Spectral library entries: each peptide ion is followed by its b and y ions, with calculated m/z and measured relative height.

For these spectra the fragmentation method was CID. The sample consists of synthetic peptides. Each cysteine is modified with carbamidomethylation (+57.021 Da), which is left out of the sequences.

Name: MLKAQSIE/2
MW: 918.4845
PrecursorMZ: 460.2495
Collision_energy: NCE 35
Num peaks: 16
148.060 29 y1
245.132 30 b2
261.145 9 y2
330.181 3 b6++
348.177 15 y3
373.227 56 b3
386.723 30 b7++
394.729 8 y7++
444.264 6 b4
476.235 3 y4
547.272 10 y5
572.323 27 b5
659.354 19 b6
675.367 100 y6
772.439 80 b7
788.451 20 y7

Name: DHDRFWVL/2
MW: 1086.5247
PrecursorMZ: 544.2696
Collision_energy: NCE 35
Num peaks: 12
231.170 4 y2
253.093 5 b2
368.120 2 b3
429.188 28 b6++
478.722 100 b7++
486.756 8 y7++
524.221 2 b4
671.290 3 b5
720.419 2 y5
835.446 7 y6
857.369 14 b6
956.437 4 b7

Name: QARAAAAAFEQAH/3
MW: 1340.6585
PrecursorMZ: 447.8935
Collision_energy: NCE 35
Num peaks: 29
156.077 5 y1
200.103 12 b2
214.124 2 b4++
227.114 6 y2
242.611 3 y4++
249.643 3 b5++
285.161 16 b6++
316.145 83 y5++
320.680 32 b7++
351.664 37 y6++
355.172 22 y3
356.204 72 b3
387.182 12 y7++
427.241 10 b4
429.733 57 b9++
458.220 4 y9++
484.215 80 y4
494.254 27 b10++
498.278 6 b5
558.283 15 b11++
569.315 21 b6
571.789 82 y11++
593.802 3 b12++
631.283 100 y5
640.353 40 b7
702.321 22 y6
711.390 51 b8
773.358 8 y7
858.458 4 b9

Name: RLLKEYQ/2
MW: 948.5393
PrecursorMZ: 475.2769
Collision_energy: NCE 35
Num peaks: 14
147.076 33 y1
270.192 7 b2
310.140 49 y2
320.711 5 b5++
383.277 53 b3
397.226 4 y6++
402.242 34 b6++
439.182 6 y3
511.371 61 b4
567.277 10 y4
640.414 75 b5
680.361 6 y5
793.445 5 y6
803.477 100 b6

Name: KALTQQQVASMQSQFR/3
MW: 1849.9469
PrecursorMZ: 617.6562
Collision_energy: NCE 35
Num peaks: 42
175.119 3 y1
200.139 2 b2
225.627 3 y3++
271.668 3 b5++
313.223 11 b3
322.187 39 y2
333.172 7 y5++
335.698 6 b6++
398.692 18 y6++
399.727 22 b7++
414.271 14 b4
442.208 22 y7++
449.261 44 b8++
450.246 39 y3
477.727 28 y8++
484.780 36 b9++
527.261 11 y9++
528.296 43 b10++
537.278 99 y4
542.330 12 b5
591.290 12 y10++
593.816 48 b11++
655.320 7 y11++
657.845 98 b12++
665.337 100 y5
670.388 12 b6
701.361 33 b13++
719.349 5 y12++
765.391 72 b14++
769.873 20 y13++
796.377 37 y6
798.447 27 b7
826.415 4 y14++
838.925 47 b15++
861.933 32 y15++
883.409 73 y7
897.515 28 b8
954.446 43 y8
968.552 19 b9
1053.515 4 y9
1055.584 10 b10
1186.625 6 b11

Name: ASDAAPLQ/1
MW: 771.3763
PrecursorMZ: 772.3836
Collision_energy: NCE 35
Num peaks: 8
260.160 2 y2
357.213 100 y3
416.178 4 b5
428.250 8 y4
499.287 1 y5
513.230 2 b6
614.314 1 y6
626.314 23 b7

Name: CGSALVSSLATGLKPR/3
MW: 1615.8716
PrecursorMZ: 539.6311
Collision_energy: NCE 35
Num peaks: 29
200.637 4 y3++
218.059 12 b2
272.172 6 y2
285.690 3 y5++
305.091 15 b3
336.214 5 y6++
371.732 4 y7++
376.129 7 b4
400.267 6 y3
428.274 4 y8++
471.790 16 y9++
489.213 10 b5
513.351 5 y4
515.306 48 y10++
564.840 85 y11++
570.372 18 y5
588.281 5 b6
621.382 100 y12++
656.901 80 y13++
671.420 14 y6
673.361 1 b14++
675.313 2 b7
700.417 49 y14++
728.928 29 y15++
742.457 10 y7
762.345 2 b8
855.541 1 y8
942.573 1 y9
1029.605 2 y10

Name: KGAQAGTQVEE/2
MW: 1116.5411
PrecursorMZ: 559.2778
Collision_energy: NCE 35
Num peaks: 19
228.632 6 b5++
257.161 2 b3
277.103 21 y2
371.696 1 b8++
376.171 12 y3
385.219 9 b4
421.230 21 b9++
456.257 11 b5
485.751 96 b10++
504.230 9 y4
513.278 5 b6
605.278 2 y5
614.326 12 b7
662.299 7 y6
733.336 11 y7
742.384 33 b8
841.453 100 b9
861.395 2 y8
970.495 57 b10